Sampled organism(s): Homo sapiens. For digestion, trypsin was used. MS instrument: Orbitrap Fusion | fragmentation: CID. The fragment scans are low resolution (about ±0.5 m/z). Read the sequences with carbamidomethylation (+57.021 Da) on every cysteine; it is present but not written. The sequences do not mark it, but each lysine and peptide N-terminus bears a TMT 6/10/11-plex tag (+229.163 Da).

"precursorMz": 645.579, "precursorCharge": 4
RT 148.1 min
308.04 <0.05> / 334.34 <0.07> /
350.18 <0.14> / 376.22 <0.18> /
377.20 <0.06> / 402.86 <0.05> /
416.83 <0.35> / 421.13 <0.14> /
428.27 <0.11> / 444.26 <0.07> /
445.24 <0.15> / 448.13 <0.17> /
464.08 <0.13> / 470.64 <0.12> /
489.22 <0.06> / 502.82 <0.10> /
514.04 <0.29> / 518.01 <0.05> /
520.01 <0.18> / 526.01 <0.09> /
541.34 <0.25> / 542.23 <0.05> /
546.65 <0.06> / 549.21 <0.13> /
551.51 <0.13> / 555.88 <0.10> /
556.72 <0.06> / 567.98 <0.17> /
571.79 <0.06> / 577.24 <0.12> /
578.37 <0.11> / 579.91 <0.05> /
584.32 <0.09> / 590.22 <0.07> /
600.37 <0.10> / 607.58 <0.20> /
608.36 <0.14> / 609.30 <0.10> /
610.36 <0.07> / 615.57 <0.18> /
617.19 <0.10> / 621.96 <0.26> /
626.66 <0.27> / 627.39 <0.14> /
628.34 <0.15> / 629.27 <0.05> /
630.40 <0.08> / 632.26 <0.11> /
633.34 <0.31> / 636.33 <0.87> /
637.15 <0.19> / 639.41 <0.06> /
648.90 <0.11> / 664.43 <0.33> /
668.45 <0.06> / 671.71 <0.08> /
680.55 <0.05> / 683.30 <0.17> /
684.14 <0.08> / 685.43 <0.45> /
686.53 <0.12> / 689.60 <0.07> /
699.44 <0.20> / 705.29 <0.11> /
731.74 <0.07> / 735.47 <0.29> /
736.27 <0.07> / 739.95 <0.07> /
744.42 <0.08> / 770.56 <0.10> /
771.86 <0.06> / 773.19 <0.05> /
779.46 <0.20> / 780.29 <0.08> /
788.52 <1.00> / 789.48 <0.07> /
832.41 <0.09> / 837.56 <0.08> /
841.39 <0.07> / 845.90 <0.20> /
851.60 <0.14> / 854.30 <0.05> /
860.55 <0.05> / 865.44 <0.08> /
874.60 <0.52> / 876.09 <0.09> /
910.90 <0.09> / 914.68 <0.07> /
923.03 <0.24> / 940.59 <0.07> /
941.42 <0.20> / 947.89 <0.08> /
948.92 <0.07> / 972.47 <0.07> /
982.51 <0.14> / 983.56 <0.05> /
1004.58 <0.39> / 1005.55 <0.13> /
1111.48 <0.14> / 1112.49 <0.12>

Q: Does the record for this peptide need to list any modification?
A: None to report.

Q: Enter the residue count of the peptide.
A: Residue count: 22.

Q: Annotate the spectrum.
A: 416.83: b6 2+; 428.27: b2; 448.13: y4; 489.22: y9 2+; 541.34: b3; 542.23: b3 isotope; 549.21: y5; 628.34: b4; 629.27: b4 isotope; 636.33: y6; 637.15: y6 isotope; 664.43: b11 2+; 683.30: y12 2+; 685.43: b5; 686.53: b5 isotope; 735.47: y7 or b12-H2O 2+; 739.95: y13 2+; 744.42: b12 2+; 788.52: y14 2+; 845.90: y15 2+; 874.60: y16 2+; 923.03: b15 2+; 947.89: y17 2+; 972.47: b16 2+; 1004.58: b8; 1005.55: b8 isotope

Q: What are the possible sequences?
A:
1. VVISGFGDPLICDNQVSTGDTR, confident, 99%